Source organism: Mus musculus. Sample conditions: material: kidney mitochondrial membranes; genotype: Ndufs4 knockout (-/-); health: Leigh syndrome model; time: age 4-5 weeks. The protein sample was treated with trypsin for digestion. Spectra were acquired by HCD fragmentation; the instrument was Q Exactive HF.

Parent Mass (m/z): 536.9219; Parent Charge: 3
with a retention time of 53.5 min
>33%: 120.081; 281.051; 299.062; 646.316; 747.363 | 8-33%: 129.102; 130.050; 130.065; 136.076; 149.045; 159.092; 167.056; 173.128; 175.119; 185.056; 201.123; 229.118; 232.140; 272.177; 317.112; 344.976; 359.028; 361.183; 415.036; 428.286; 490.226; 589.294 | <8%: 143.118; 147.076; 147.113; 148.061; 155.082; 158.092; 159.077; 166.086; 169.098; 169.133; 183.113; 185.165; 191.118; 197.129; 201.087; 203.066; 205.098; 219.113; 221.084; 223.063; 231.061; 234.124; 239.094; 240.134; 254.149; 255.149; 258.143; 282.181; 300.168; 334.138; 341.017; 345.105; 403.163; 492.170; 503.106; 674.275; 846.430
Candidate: DDNFASIVTGVEEGR (99%)
Mods: none
Molecular formula: C67H105N19O27
Precursor mass error: +0.7 ppm
Intensity explained: 33%
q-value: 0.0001
Cleavage: one end was not made by the enzyme
Fragment ions: imm F = 120.08; y1-17 = 158.09; y1 = 175.12; a2 = 203.07; b2 = 231.06; y2 = 232.14; internal VTG-18 = 240.13; internal VTG = 258.14; a3 = 317.11; b3 = 345.11; y3 = 361.18; y4 = 490.23; b4 = 492.17; y5 = 589.29; y6 = 646.32; y7 = 747.36; y8 = 846.43